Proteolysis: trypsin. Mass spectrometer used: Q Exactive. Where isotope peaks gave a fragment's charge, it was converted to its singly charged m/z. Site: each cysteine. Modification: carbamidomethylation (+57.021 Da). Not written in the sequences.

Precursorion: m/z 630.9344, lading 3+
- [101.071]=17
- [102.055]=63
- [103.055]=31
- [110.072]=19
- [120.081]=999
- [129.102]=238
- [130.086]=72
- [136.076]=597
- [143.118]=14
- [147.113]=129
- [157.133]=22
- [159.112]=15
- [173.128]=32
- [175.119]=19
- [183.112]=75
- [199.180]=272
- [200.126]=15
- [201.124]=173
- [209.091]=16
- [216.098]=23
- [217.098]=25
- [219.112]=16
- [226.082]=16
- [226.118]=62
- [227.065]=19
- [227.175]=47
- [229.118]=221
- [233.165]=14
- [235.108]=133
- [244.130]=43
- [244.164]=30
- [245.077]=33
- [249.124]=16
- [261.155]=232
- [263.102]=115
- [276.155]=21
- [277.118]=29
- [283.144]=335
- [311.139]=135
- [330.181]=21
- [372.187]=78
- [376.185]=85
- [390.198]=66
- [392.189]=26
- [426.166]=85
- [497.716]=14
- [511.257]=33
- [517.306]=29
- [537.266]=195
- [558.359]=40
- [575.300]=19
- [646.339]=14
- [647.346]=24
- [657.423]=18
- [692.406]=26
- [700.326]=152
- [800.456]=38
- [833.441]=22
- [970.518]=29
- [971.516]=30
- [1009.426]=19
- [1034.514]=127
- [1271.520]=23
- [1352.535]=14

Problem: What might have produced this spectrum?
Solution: IDFYFDENM[Oxidation]YFENK (prob. 0.99)

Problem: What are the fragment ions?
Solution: {"Imm-F": 120.081, "Imm-Y": 136.076, "int FY-28": 283.144, "y1-18": 129.102, "y2": 261.155, "b2": 229.118, "y4": 537.266, "a2": 201.124, "y5": 700.326, "int FY": 311.139, "int DF-28": 235.108, "y1": 147.113, "int DF": 263.102, "b3": 376.185, "int DFY": 426.166, "y3-18": 372.187, "y1-17": 130.086, "y3": 390.198, "Imm-E": 102.055, "y2-17": 244.130, "int DE": 245.077, "int FE": 277.118, "int DE-18": 227.065, "int FE-28": 249.124, "y10": 1352.535}

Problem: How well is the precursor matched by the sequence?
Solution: The expected m/z is 630.9345, making the error -0.2 ppm.